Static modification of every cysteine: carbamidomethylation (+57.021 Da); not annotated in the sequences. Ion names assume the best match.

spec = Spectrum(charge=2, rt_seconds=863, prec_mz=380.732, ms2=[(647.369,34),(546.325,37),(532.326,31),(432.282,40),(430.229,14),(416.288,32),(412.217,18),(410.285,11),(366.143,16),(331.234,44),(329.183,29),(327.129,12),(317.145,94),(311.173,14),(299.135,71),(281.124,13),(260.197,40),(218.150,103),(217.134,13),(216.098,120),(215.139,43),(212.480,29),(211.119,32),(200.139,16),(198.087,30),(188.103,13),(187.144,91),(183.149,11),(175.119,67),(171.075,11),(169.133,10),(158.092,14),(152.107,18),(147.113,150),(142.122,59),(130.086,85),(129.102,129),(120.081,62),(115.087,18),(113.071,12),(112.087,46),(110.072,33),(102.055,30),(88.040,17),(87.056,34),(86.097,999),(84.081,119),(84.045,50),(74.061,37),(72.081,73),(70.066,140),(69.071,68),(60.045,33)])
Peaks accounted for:
m/z 74.061: imm. T
m/z 84.081: imm. K-NH3
m/z 86.097: imm. L/I
m/z 87.056: imm. N
m/z 129.102: y1-H2O+
m/z 130.086: y1-NH3+
m/z 147.113: y1+
m/z 187.144: a2+
m/z 188.103: internal TN-CO
m/z 198.087: internal TN-H2O
m/z 200.139: y2-H2O+
m/z 215.139: b2+
m/z 216.098: internal TN
m/z 218.150: y2+
m/z 299.135: internal TNT-H2O
m/z 311.173: b3-H2O+
m/z 317.145: internal TNT
m/z 329.183: b3+
m/z 331.234: y3+
m/z 412.217: b4-H2O+
m/z 430.229: b4+
m/z 432.282: y4+
m/z 546.325: y5+
m/z 647.369: y6+
Candidates, best first:
  ITNTLAK [0.99]
PTMs: none
Matched intensity: 70%
Cleavages seen: 6 of 6
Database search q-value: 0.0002

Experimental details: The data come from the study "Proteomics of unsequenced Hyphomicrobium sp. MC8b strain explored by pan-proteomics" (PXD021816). Sample: Hyphomicrobium sp. MC8b. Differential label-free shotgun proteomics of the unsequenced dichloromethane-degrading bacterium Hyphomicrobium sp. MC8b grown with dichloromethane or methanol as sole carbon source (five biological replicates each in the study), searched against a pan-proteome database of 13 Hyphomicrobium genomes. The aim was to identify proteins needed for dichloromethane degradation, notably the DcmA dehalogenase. Sample details: strain: MC8b; material: cells; medium: mineral minimal medium; time: exponential phase; genome: PRJEB40967. The enzyme used for digestion was trypsin. Run on Q Exactive HF.